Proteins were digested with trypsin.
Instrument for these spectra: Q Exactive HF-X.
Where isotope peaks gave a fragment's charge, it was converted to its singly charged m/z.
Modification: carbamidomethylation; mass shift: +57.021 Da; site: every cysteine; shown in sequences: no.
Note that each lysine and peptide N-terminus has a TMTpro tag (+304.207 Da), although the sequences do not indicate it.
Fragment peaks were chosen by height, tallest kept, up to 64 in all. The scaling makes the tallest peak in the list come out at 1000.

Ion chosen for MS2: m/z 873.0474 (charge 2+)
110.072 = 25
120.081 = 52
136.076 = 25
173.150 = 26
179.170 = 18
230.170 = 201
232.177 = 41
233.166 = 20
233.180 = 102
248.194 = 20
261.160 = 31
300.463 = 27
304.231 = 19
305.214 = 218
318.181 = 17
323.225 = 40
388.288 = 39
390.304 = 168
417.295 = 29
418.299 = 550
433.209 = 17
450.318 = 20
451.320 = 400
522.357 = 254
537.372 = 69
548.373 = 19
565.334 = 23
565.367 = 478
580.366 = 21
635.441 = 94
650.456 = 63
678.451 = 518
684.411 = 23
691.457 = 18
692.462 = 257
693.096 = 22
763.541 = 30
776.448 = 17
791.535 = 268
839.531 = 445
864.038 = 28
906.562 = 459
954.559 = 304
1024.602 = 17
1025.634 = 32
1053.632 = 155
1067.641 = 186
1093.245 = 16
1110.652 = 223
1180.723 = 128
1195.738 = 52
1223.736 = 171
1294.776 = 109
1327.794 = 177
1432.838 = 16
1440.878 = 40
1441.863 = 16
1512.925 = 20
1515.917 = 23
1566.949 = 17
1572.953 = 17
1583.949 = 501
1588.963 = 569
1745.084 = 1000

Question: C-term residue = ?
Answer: Lysine, written K.

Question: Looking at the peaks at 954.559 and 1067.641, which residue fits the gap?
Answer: Spacing 113.082 -> leucine or isoleucine (L/I), residue mass 113.084.

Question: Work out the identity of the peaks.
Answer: y1 +K at 451.32 | y2 +A at 522.36 | y3 +L at 635.44 | y4 +G at 692.46 | y5 +F at 839.53 | y6 +D at 954.56 | y7 +I at 1067.64 | y8 +L at 1180.72 | y9 +F at 1327.79 | b1 +L at 418.30 | b2 +F at 565.37 | b3 +L at 678.45 | b4 +I at 791.54 | b5 +D at 906.56 | b6 +F at 1053.63 | b7 +G at 1110.65 | b8 +L at 1223.74 | b9 +A at 1294.78 | a1 at 390.30 | a2 at 537.37 | a3 at 650.46 | a4 at 763.54 | a6 at 1025.63 | a8 at 1195.74 | p-H2O(2+) at 864.04 | p at 1745.08 | int(FL-CO) at 233.17 | int(FL) at 261.16 | int(FGL) at 318.18 | int(IDFG) at 433.21 | Imm-F at 120.08 | intact tag at 305.21

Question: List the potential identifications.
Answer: LFLIDFGLAK - confident, 99%

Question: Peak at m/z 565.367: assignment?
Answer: The annotation at m/z 565.367 is b2, which stands for the first 2 residues (LF), charge 1+.

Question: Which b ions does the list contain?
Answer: b1, b2, b3, b4, b5, b6, b7, b8 and b9.

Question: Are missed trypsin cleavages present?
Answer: Zero.

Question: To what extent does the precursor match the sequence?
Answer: Taking 873.0465 as the calculated m/z, the error equals +1.0 ppm.